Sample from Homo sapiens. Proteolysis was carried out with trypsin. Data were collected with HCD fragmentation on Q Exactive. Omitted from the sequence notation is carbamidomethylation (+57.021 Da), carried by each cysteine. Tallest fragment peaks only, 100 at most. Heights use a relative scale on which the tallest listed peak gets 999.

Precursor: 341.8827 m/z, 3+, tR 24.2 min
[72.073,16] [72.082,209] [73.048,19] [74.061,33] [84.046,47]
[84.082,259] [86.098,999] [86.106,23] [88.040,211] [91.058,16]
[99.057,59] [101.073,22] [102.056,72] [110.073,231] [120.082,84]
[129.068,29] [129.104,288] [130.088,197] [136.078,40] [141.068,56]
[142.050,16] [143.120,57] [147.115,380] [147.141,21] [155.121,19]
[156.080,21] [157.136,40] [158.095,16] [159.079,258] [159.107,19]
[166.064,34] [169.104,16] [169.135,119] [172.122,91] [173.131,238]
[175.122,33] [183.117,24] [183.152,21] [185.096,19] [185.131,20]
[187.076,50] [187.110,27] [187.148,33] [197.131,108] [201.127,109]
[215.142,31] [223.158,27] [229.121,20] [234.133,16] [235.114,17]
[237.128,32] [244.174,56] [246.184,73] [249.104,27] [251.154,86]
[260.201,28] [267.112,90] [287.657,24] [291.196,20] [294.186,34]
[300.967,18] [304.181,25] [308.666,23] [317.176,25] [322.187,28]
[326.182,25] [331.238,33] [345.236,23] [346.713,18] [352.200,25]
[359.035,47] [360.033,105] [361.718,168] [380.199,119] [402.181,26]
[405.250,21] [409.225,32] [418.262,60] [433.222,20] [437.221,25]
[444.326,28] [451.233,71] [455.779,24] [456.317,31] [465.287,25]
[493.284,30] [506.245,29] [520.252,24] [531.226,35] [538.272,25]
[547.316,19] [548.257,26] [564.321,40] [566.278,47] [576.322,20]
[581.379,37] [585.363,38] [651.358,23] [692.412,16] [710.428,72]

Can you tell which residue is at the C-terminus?
Lysine, K.

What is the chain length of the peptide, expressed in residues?
9 residues long.

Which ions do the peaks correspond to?
y1 = 147.115, y1²⁺ = 74.061, y2 = 260.201, y3 = 331.238, y4 = 444.326, y5 = 581.379, y5²⁺ = 291.196, y6 = 710.428, y7²⁺ = 405.250, y8²⁺ = 455.779, b2 = 215.142, y1-H2O = 129.104, y1-NH3 = 130.088, y6-H2O = 692.412, y6-H2O²⁺ = 346.713, b2-H2O = 197.131, a2 = 187.148, internal-EHL = 380.199, internal-EHLA = 451.233, Imm-V = 72.082, Imm-E-H2O = 84.046, Imm-K-NH3 = 84.082, Imm-L/I = 86.098, Imm-E = 102.056, Imm-H = 110.073

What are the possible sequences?
ITVEHLAIK
Assignment confidence: secure

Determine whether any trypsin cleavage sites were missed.
There are none.

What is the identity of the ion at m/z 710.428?
What appears at m/z 710.428 is y6, namely the last 6 residues (EHLAIK), charge 1+.

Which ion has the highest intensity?
For m/z 86.098, the assignment is Imm-L/I: the immonium ion of leucine or isoleucine.

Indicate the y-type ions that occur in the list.
y1, y2, y3, y4, y5, y6, y7 and y8.